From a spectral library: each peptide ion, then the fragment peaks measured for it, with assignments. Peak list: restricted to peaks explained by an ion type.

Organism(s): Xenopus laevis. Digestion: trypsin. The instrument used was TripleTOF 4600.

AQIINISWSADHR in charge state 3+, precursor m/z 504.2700
{228.135, 11%} <internal IN>
{312.181, 68%} <y2>
{341.220, 9%} <internal IIN>
{543.272, 21%} <y9 2+>
{585.280, 48%} <y5>
{636.385, 6%} <b6-NH3>
{740.425, 9%} <b7>
{753.352, 10%} <y6-H2O>
{771.354, 44%} <y6>
{858.397, 59%} <y7>
{971.484, 29%} <y8>
{1085.528, 24%} <y9>
{1198.620, 49%} <y10>
{1311.691, 100%} <y11>
{1422.734, 18%} <y12-NH3>
Confidence: firm